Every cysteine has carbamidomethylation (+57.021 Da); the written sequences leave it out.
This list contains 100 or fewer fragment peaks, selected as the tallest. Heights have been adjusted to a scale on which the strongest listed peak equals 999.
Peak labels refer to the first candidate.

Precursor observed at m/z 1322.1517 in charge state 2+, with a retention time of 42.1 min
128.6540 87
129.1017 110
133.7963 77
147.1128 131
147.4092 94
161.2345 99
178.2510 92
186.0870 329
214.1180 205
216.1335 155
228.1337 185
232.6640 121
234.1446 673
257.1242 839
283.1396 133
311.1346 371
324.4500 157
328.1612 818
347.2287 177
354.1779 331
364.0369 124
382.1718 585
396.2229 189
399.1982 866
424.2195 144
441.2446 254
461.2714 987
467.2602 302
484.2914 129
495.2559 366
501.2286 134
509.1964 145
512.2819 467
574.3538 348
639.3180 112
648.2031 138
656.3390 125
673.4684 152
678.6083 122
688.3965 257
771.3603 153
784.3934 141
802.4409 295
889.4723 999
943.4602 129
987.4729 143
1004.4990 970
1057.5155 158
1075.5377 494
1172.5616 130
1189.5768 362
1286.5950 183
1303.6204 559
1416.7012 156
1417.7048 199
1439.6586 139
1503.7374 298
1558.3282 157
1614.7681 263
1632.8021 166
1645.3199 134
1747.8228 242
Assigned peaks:
147.1128,y1
234.1446,y2
347.2287,y3
461.2714,y4
574.3538,y5
688.3965,y6
802.4409,y7
889.4723,y8
1004.4990,y9
1075.5377,y10
1189.5768,y11
1303.6204,y12
1416.7012,y13
1503.7374,y14
186.0870,b2
257.1242,b3
328.1612,b4
399.1982,b5
512.2819,b6
784.3934,b9
129.1017,y1-H2O
216.1335,y2-H2O
987.4729,y9-NH3
1172.5616,y11-NH3
1286.5950,y12-NH3
1614.7681,y15-NH3
311.1346,b4-NH3
382.1718,b5-NH3
495.2559,b6-NH3
214.1180,int. AAA
228.1337,int. LN
1417.7048,y13 M+1
Possible sequences: {"ANAAALQGSLDQSLNNAN[+0.9840]SNNINISK": "very strong"}
PTMs: deamidation on N18
Mass error: -0.3 ppm
Bonds covered: 20 of 25
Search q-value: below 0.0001
Neutral mass: 2642.289 Da
Order taken from the database: A1-N2, Q7-S9, L10-Q12

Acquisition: Material from Prevotella intermedia ATCC 25611 = DSM 20706 was analysed. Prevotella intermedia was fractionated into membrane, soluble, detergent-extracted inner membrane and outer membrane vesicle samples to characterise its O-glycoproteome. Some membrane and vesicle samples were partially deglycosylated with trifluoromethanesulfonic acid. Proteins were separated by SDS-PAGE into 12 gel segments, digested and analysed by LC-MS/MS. Experimental condition: strain: ATCC 25611. enzyme=trypsin. Acquired on Orbitrap Fusion Lumos.